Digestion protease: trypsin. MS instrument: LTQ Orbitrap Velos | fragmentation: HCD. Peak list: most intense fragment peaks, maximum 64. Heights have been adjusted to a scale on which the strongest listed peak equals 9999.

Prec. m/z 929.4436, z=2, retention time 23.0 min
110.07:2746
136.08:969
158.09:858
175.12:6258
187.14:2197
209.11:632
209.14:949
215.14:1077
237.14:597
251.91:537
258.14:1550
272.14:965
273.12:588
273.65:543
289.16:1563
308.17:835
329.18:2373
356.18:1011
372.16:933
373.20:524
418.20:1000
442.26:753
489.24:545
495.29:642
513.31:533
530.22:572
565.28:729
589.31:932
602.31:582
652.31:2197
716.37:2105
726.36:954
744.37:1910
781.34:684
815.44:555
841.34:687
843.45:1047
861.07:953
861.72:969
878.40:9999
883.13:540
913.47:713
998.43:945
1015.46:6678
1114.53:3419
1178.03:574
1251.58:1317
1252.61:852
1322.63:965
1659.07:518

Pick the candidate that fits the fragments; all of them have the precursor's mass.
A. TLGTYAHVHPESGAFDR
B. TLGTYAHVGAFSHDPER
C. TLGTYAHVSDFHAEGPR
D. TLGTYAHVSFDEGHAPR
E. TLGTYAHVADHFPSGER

A fits best. Matched b and y ions by option: 12 for A, 9 for B, 9 for C, 9 for D and 9 for E.

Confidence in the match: firm
Peak labels: 175.12 is y1, 565.28 is y5, 652.31 is y6, 781.34 is y7, 878.40 is y8, 1015.46 is y9, 1114.53 is y10, 1251.58 is y11, 1322.63 is y12, 215.14 is b2, 373.20 is b4, 744.37 is b7, 158.09 is y1-NH3, 272.14 is y2-H2O, 273.12 is y2-NH3, 998.43 is y9-NH3, 726.36 is b7-H2O, 187.14 is a2, 716.37 is a7, 209.14 is int(HV-CO), 237.14 is int(HV), 308.17 is int(AHV), 110.07 is immonium H, 136.08 is immonium Y